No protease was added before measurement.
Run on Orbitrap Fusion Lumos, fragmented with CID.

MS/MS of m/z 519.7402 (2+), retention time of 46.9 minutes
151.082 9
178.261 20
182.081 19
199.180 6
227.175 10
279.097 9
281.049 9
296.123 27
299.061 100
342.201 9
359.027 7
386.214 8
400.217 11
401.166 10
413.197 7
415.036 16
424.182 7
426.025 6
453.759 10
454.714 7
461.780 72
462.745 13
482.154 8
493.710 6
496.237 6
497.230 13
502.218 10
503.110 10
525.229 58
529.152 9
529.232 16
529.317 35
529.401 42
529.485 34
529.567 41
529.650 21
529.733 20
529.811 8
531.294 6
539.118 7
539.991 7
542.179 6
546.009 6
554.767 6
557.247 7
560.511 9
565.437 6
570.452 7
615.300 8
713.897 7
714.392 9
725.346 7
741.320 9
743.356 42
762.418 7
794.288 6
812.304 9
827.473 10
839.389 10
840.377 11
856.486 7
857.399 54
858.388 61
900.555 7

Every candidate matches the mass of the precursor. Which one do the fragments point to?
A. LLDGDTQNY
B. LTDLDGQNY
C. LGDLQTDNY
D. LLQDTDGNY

Answer: A (LLDGDTQNY). Compare the matched b and y ions: 10 for A, 6 for B, 4 for C and 6 for D.

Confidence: 99%
Identified fragments: 182.081 = y1; 199.180 = a2; 227.175 = b2; 279.097 = y2-NH3; 296.123 = y2; 342.201 = b3; 401.166 = int. LDGD; 424.182 = y3; 496.237 = b5-H2O; 525.229 = y4; 615.300 = b6; 725.346 = b7-H2O; 743.356 = b7; 794.288 = y7-H2O; 812.304 = y7; 839.389 = b8-H2O; 840.377 = b8-NH3; 857.399 = b8